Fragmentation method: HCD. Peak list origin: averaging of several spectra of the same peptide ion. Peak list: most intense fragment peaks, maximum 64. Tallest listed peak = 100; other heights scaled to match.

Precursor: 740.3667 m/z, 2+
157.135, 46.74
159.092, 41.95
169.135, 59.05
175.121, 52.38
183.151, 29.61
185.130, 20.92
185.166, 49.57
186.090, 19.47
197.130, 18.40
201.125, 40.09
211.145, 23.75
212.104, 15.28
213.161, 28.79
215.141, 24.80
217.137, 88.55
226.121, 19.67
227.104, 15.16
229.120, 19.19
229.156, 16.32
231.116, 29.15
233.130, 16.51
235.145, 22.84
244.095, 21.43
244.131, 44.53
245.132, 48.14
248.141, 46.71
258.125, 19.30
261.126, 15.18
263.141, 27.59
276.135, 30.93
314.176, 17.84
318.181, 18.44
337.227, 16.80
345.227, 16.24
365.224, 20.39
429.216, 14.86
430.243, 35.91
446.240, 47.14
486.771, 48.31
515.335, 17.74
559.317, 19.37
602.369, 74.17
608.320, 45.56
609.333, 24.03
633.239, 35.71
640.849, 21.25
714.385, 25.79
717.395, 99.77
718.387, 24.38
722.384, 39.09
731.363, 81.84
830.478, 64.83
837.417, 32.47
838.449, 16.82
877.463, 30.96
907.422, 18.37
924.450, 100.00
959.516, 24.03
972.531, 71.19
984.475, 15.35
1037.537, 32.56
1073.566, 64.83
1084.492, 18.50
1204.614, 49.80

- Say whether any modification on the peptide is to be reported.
  Yes. Modification list: deamidation on N7.

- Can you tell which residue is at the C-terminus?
  The residue is arginine (R).

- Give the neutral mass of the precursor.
  Neutral mass = 2 × (m/z − 1.00728) = 1478.719 Da.

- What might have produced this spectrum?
  QFMNELN[Deamidated]SGLGLR - confident

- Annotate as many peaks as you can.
  717.395 y7; 731.363 prec-18^2; 602.369 y6; 830.478 y8; 1073.566 y10; 175.121 y1; 1204.614 y11; 248.141 a2; 633.239 b5-17; 276.135 b2; 718.387 y7+i; 959.516 y9; 258.125 b2-18; 515.335 y5; 345.227 y3

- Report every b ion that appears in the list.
  b2.

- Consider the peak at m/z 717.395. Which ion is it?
  m/z 717.395: y7, the last 7 residues (NSGLGLR), charge 1+.